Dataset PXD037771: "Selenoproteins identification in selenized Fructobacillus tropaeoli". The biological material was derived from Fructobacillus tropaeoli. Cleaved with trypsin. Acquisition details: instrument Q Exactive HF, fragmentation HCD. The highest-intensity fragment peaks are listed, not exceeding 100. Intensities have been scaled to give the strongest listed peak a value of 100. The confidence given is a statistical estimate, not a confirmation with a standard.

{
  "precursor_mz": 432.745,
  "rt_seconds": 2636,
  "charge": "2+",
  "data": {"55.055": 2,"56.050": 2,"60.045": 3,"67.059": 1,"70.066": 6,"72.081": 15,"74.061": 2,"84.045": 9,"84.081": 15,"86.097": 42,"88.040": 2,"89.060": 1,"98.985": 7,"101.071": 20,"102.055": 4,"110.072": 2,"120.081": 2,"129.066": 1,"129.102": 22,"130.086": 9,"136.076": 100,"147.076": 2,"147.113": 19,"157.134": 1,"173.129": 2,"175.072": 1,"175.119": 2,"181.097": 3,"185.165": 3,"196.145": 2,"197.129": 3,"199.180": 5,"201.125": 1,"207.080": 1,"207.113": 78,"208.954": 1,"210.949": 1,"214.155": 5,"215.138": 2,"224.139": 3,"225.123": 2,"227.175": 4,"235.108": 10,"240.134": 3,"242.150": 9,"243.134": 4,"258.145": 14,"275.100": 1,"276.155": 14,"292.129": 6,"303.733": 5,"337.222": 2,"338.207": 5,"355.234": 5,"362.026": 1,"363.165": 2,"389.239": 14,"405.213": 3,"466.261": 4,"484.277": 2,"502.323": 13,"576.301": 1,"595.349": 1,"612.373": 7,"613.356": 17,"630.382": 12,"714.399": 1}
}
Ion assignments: 147.11 y1 | 276.16 y2 | 389.24 y3 | 502.32 y4 | 630.38 y5 | 235.11 b2 | 363.17 b3 | 129.10 y1-H2O | 130.09 y1-NH3 | 258.15 y2-H2O | 612.37 y5-H2O | 613.36 y5-NH3 | 207.11 a2 | 199.18 internal-LL-CO | 214.16 internal-QL-CO | 215.14 internal-LE-CO | 225.12 internal-LE-H2O | 227.18 internal-LL | 242.15 internal-QL | 243.13 internal-LE | 292.13 internal-YQ | 355.23 internal-QLL | 405.21 internal-YQL | 484.28 internal-QLLE | 84.05 E-H2O immonium | 84.08 K-NH3 immonium | 86.10 L/I immonium | 101.07 Q immonium | 102.06 E immonium | 136.08 Y immonium
Proposed peptides:
* AYQLLEK - 99%
Modified residues: none; Calculated monoisotopic mass: 863.4753 Da; Intensity explained: 83%; Measured neutral mass: 863.475 Da; Residues the ladder does not order: A1-Y2